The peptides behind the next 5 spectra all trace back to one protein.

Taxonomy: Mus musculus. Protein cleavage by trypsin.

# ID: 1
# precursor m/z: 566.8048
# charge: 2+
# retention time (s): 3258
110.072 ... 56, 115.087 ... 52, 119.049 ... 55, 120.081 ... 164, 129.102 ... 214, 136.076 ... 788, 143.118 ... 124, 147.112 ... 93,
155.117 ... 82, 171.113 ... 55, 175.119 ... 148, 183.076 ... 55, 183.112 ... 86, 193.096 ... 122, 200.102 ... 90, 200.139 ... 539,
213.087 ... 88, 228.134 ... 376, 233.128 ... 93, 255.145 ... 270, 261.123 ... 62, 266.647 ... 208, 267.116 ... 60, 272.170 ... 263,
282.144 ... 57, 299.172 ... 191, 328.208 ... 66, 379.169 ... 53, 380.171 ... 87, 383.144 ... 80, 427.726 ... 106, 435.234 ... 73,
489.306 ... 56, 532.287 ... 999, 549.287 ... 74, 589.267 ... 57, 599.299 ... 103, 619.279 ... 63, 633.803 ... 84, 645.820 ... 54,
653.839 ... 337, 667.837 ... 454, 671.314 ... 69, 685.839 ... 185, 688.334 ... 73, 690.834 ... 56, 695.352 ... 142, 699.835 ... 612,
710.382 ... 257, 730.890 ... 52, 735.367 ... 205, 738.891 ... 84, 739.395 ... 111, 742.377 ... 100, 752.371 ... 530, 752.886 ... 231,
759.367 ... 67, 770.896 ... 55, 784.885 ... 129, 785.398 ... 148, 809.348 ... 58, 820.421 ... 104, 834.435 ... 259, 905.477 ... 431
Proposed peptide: NLAVMDDKVK
Chance of being right: 99%
Close rivals: n/a
Peak labels:
| m/z | ion |
|---|---|
| 200.14 | a2 |
| 905.48 | y8 |
| 228.13 | b2 |
| 834.44 | y7 |
| 129.10 | y1-H2O |
| 735.37 | y6 |
| 299.17 | b3 |
| 147.11 | y1 |
| 282.14 | b3-NH3 |
| 489.31 | y4 |

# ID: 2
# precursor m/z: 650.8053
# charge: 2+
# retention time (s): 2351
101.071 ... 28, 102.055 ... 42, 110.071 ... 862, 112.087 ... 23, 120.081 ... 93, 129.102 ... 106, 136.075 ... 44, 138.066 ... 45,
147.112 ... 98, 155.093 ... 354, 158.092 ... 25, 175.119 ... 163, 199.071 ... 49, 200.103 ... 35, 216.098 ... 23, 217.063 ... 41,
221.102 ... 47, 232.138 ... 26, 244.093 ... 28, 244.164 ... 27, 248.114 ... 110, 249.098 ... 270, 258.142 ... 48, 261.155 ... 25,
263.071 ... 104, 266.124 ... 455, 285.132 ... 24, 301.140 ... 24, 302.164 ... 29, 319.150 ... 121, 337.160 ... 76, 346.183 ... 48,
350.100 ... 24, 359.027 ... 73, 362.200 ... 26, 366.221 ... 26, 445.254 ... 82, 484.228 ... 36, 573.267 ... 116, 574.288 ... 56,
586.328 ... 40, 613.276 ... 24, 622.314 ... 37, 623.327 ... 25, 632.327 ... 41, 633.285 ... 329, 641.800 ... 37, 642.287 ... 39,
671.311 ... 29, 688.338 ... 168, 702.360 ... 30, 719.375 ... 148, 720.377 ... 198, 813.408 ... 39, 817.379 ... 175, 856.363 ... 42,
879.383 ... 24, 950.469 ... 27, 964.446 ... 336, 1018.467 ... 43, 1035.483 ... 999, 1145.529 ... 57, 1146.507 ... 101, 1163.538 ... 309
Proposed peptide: HQAFENEVNGR
Chance of being right: 99%
Close rivals: n/a
Peak labels:
| m/z | ion |
|---|---|
| 1035.48 | y9 |
| 110.07 | imm. H |
| 266.12 | b2 |
| 964.45 | y8 |
| 1163.54 | y10 |
| 249.10 | b2-NH3 |
| 817.38 | y7 |
| 688.34 | y6 |
| 175.12 | y1 |
| 319.15 | b3-H2O |
| 573.27 | y10-H2O^2 |
| 248.11 | b2-H2O |
| 1146.51 | y10-NH3 |
| 120.08 | imm. F |
| 445.25 | y4 |
| 337.16 | b3 |
| 1145.53 | y10-H2O |
| 574.29 | y5 |
| 346.18 | y3 |
| 1018.47 | y9-NH3 |
| 856.36 | b7 |
| 102.06 | imm. E |
| 642.29 | p-NH3^2 |
| 641.80 | p-H2O^2 |
| 484.23 | b4 |
| 200.10 | internal QA |
| 671.31 | y6-NH3 |
| 101.07 | imm. Q |
| 244.09 | internal EN |
| 232.14 | y2 |
| 158.09 | y1-NH3 |
| 613.28 | b5 |
| 216.10 | internal EN-CO |
| 112.09 | imm. R-NH3 |

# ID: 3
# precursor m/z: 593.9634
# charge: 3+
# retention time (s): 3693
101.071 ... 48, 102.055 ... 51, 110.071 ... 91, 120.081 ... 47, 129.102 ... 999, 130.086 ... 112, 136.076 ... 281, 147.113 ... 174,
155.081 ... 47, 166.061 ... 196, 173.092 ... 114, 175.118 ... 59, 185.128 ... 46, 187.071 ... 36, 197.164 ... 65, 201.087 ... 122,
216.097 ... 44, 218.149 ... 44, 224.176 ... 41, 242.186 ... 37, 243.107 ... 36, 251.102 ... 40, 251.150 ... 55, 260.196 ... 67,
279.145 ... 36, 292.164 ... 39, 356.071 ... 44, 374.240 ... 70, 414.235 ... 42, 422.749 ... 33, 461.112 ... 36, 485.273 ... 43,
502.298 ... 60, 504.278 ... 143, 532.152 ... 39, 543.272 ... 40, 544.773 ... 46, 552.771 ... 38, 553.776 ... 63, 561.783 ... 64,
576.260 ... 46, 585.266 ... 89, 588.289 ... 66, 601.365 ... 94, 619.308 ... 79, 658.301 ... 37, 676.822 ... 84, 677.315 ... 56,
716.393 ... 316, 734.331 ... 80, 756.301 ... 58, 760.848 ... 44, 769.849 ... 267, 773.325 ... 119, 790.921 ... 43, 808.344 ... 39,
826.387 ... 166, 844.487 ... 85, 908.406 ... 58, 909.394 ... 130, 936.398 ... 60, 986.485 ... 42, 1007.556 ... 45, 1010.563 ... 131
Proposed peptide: KLADDDDYKDVQNLK
Chance of being right: 99%
Close rivals: n/a
Peak labels:
| m/z | ion |
|---|---|
| 129.10 | y1-H2O |
| 716.39 | y6 |
| 136.08 | imm. Y |
| 769.85 | y13^2 |
| 147.11 | y1 |
| 826.39 | y14^2 |
| 504.28 | y8^2 |
| 773.33 | b7 |
| 130.09 | y1-NH3 |
| 601.37 | y5 |
| 844.49 | y7 |
| 676.82 | y11^2 |
| 734.33 | y12^2 |
| 619.31 | y10^2 |
| 374.24 | y3 |
| 260.20 | y2 |
| 588.29 | p-NH3^3 |
| 561.78 | y9^2 |
| 502.30 | y4 |
| 936.40 | b8 |
| 756.30 | b7-NH3 |
| 101.07 | imm. Q |
| 185.13 | internal LA |
| 1007.56 | y8 |
| 760.85 | b13^2 |
| 485.27 | y4-NH3 |
| 414.24 | y7-NH3^2 |
| 224.18 | b2-H2O |
| 543.27 | b5 |
| 292.16 | internal YK |
| 658.30 | b6 |
| 242.19 | b2 |
| 461.11 | internal DDDD |
| 187.07 | internal AD |
| 243.11 | internal QN |
| 422.75 | y7^2 |

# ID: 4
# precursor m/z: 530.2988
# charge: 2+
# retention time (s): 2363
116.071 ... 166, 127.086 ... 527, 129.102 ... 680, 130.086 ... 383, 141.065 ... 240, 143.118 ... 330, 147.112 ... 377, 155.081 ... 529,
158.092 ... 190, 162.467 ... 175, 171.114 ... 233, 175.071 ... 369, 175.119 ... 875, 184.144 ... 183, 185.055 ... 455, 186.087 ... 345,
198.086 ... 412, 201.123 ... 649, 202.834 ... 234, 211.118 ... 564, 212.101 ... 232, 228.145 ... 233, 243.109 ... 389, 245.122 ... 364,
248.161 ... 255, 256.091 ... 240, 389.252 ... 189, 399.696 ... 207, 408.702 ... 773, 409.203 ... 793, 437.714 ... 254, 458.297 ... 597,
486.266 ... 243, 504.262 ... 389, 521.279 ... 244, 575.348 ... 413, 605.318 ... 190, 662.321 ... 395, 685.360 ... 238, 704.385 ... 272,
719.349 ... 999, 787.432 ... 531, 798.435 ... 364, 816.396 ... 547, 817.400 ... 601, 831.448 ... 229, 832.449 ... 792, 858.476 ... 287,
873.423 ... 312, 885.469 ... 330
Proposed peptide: ARQESLLSR
Chance of being right: 99%
Close rivals: n/a
Peak labels:
| m/z | ion |
|---|---|
| 175.12 | y1 |
| 832.45 | y7 |
| 211.12 | b2-NH3 |
| 575.35 | y5 |
| 245.12 | y2-NH3 |
| 798.44 | b7 |
| 885.47 | b8 |
| 704.39 | y6 |
| 486.27 | y8-NH3^2 |
| 685.36 | b6 |
| 228.15 | b2 |
| 158.09 | y1-NH3 |
Probable second peptide in the scan: GGAGPGGTGGGWK, charge 2, m/z 529.75; its peaks: y1 147.11, b3 186.09, b4 243.11, y7 662.32, y9 816.40, y10 873.42

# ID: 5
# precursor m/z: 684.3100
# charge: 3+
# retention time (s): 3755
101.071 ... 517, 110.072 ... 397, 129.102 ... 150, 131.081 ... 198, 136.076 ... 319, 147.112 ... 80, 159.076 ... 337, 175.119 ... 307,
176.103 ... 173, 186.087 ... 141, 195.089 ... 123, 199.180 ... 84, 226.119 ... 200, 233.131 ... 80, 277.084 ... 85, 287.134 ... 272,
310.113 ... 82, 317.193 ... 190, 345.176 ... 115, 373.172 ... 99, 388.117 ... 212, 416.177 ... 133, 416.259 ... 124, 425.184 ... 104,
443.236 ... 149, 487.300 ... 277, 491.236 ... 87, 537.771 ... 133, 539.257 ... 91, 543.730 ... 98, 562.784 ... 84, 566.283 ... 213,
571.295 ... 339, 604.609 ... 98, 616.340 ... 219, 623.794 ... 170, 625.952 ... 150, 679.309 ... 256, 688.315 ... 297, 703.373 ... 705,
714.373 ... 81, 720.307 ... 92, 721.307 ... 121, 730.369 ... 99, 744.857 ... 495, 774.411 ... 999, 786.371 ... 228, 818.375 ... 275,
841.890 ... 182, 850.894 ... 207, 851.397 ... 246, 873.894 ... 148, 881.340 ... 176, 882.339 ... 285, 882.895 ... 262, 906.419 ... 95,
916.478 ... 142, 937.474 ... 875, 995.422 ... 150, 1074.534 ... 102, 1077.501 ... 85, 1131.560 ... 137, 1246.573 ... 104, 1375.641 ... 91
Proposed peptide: TGQEM[Oxidation]IEDGHYASEAVAAR
Chance of being right: 99%
Close rivals: n/a
Peak labels:
| m/z | ion |
|---|---|
| 774.41 | y8 |
| 937.47 | y9 |
| 703.37 | y7 |
| 101.07 | imm. Q |
| 744.86 | y14^2 |
| 110.07 | imm. H |
| 159.08 | b2 |
| 136.08 | imm. Y |
| 175.12 | y1 |
| 688.32 | y13^2 |
| 487.30 | y5 |
| 818.38 | y15^2 |
| 287.13 | b3 |
| 882.90 | y16^2 |
| 679.31 | y13-H2O^2 |
| 851.40 | y16-CH4SO^2 13C |
| 786.37 | y15-CH4SO^2 |
| 616.34 | y6 |
| 566.28 | y11^2 |
| 850.89 | y16-CH4SO^2 |
| 131.08 | a2 |
| 317.19 | y3 |
| 623.79 | y12^2 |
| 873.89 | y16-H2O^2 |
| 186.09 | internal GQ |
| 1131.56 | y11 |
| 537.77 | y10^2 |
| 416.18 | b4 |
| 416.26 | y4 |
| 195.09 | internal GH |
| 1246.57 | y12 |
| 1074.53 | y10 |
| 277.08 | internal EM[Oxidation] |
| 310.11 | internal DGH |

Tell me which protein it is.
Spectrin alpha chain, erythrocytic 1 (Spta1, P08032).